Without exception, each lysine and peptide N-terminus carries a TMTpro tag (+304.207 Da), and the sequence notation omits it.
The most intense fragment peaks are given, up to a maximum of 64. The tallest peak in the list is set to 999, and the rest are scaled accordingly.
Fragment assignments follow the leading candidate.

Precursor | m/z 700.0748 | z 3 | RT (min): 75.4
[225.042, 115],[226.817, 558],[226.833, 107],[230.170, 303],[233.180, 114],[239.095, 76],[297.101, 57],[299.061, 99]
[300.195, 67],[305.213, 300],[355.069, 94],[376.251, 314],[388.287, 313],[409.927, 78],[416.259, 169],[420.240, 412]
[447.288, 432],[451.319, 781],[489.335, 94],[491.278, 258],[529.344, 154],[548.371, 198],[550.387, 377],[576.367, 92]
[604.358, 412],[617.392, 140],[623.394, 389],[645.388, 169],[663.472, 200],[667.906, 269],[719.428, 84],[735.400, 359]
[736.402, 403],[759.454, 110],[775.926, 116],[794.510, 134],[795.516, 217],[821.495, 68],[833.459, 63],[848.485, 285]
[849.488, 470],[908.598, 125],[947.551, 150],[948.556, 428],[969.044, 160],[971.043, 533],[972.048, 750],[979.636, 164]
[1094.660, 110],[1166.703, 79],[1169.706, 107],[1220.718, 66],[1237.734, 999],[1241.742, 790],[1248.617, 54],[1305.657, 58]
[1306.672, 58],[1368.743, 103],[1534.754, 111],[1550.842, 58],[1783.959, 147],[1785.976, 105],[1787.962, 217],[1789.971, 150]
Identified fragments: 451.32 is y1, 548.37 is y2, 1368.74 is y10, 376.25 is b1, 489.34 is b2, 617.39 is b3, 1550.84 is b12, 645.39 is y3-NH3, 305.21 is cleaved tag
Shortlist:
  ALQLGIEASNINPK, carrying a sodium ion in place of a proton (+21.982 Da) at an undetermined site	uncertain
Precursor neutral mass: 2097.203 Da

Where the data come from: The proteins had been digested by trypsin. The data come from Orbitrap Fusion Lumos.